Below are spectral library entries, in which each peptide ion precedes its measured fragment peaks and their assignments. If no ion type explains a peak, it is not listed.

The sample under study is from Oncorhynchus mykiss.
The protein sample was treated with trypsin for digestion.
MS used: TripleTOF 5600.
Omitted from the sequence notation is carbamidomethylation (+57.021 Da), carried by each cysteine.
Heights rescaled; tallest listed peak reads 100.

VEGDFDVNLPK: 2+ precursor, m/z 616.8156
[201.125,37] (a2)
[215.104,3] (int DV)
[226.154,7] (y2-H2O)
[229.120,25] (b2)
[244.165,34] (y2)
[302.097,5] (int EGD)
[357.255,9] (y3)
[401.171,6] (b4)
[471.288,12] (y4)
[476.215,6] (int FDVN)
[570.365,15] (y5)
[685.388,26] (y6)
[744.321,6] (b7-H2O)
[832.460,26] (y7)
[987.477,8] (y9-NH3)
[1004.503,100] (y9)
[1115.548,9] (y10-H2O)
[1133.543,20] (y10)
Certainty: 99%

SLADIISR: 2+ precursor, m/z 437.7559
[201.125,30] (b2)
[272.160,13] (b3)
[375.232,15] (y3)
[488.319,22] (y4)
[603.348,26] (y5)
[674.379,100] (y6)
Certainty: 90%

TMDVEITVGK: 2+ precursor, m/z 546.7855
[204.133,8] (y2)
[205.098,29] (a2)
[233.093,12] (b2)
[303.204,17] (y3)
[348.123,17] (b3)
[404.247,12] (y4)
[517.335,21] (y5)
[745.451,13] (y7)
[860.484,100] (y8)
[991.508,12] (y9)
Certainty: 99%

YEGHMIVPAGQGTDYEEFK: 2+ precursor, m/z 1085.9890
[269.105,6] (int HM)
[293.117,13] (b2)
[294.177,6] (y2)
[324.133,16] (int EGH)
[405.218,13] (y3-H2O)
[455.173,19] (int EGHM)
[487.203,20] (b4)
[618.229,45] (b5)
[715.329,29] (y5)
[731.324,42] (b6)
[802.396,16] (a7)
[830.383,50] (b7)
[1244.554,10] (y11)
[1323.581,7] (y12-H2O)
[1341.603,100] (b13)
[1440.665,37] (y13)
Certainty: 99%

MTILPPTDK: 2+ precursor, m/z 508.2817
[233.094,15] (b2)
[328.164,29] (b3-H2O)
[346.175,15] (b3)
[499.277,15] (precursor-H2O++)
[557.298,100] (y5)
[670.373,37] (y6)
[783.463,33] (y7)
[884.507,11] (y8)
Certainty: 90%